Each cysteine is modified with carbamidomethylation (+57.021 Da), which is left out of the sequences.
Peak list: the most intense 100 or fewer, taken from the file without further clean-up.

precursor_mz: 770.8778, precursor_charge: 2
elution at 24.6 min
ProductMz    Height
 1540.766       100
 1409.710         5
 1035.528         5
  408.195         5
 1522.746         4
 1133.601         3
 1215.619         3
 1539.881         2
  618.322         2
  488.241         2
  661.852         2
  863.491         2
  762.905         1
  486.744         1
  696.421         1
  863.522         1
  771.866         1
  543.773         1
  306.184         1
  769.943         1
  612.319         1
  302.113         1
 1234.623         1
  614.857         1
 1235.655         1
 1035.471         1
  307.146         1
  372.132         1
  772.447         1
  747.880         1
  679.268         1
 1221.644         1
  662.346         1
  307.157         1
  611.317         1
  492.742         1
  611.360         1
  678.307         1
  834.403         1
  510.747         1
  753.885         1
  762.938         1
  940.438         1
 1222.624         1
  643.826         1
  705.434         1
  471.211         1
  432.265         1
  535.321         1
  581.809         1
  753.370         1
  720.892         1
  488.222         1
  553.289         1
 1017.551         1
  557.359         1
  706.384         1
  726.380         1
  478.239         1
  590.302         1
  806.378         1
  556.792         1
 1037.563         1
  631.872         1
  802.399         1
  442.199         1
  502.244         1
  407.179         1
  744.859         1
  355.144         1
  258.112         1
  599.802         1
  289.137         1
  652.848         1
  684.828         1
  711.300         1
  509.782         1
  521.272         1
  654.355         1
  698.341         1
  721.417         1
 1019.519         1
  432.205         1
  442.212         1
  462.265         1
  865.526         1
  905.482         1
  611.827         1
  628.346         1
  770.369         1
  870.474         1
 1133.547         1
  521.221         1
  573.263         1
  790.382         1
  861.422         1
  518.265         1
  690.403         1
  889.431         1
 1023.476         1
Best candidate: MSTSVGDRVSITCK
Confidence: 90%
Mods: only the fixed ones
Formula: C61H109N19O23S2
Share of listed intensity explained: 65%
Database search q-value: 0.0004
Neutral mass: 1539.741 Da
Stretches of unproven order: S4-V5, G6-D7, R8-S10, C13-K14
Ion assignments:
y2	307.146
y3	408.195
y4	521.272
y7	863.491
y9	1035.528
y9^2+	518.265
y11	1221.644
y11^2+	611.317
y12^2+	661.852
y13	1409.710
b10^2+	510.747
b12	1234.623
y2-18	289.137
y5-18	590.302
y12-18^2+	652.848
b3-18	302.113
b5-18	488.222
b10-17^2+	502.244
prec	1540.766

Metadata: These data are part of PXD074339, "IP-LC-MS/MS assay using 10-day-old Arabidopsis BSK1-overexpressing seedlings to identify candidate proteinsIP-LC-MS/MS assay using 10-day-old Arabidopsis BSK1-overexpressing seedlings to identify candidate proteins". Organism(s): Arabidopsis thaliana. The proteins had been digested by trypsin. MS/MS on timsTOF Pro, fragmentation by CID.